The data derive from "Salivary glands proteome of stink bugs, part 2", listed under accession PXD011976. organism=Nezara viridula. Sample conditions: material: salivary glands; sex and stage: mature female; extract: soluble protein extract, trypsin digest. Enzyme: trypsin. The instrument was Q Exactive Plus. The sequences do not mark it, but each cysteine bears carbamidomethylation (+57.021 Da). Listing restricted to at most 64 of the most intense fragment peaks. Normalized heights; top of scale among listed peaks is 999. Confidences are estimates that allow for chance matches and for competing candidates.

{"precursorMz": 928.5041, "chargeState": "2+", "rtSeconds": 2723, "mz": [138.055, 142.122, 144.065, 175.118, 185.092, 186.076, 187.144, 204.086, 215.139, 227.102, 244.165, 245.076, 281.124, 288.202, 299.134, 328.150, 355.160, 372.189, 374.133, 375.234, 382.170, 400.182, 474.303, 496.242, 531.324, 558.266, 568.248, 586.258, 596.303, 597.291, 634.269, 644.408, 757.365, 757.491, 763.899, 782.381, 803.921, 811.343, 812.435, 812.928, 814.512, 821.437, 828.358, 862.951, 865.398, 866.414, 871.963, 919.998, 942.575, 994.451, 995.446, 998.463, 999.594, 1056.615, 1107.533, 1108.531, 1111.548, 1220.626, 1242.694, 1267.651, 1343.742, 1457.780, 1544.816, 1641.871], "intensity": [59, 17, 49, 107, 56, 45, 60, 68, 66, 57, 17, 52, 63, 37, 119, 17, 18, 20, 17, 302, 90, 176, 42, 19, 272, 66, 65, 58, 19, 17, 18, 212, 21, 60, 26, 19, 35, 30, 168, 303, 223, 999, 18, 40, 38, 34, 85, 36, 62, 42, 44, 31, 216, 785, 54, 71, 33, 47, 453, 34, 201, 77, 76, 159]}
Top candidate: ITPSNTWGGQGLLGVSIR
Est. probability: 99%
Other candidates: none in contention
Molecular formula: C82H134N24O25
Calculated monoisotopic mass: 1854.9952 Da
Mass error: -0.8 ppm
Explained intensity: 82%
Backbone bonds with an ion: 17 of 17
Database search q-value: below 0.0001
From protein: PDZ GRASP-type domain-containing protein (NEZAVI_LOCUS12214, A0A9P0MT65)
Organism: Nezara viridula
Matched peaks: y1 (175.118), internal PS (185.092), a2 (187.144), b2 (215.139), internal PSN-H2O (281.124), y2 (288.202), internal PSN (299.134), y3 (375.234), internal TPSN (400.182), y4 (474.303), b5-NH3 (496.242), y5 (531.324), internal PSNTW (586.258), b6-H2O (596.303), b6-NH3 (597.291), y6 (644.408), y7 (757.491), y15-H2O^2 (763.899), b7-H2O (782.381), y16-H2O^2 (812.435), y16-NH3^2 (812.928), y8 (814.512), y16^2 (821.437), y17-H2O^2 (862.951), y17^2 (871.963), prec-NH3^2 (919.998), y9 (942.575), y10 (999.594), y11 (1056.615), y12 (1242.694), y13 (1343.742), y14 (1457.780), y15 (1544.816), y16 (1641.871)
Probable second peptide in the scan: EFDELLLEYENTNPK (2+), giving y2 (244.165), b5 (634.269), y7 (865.398), y8 (994.451), y9 (1107.533)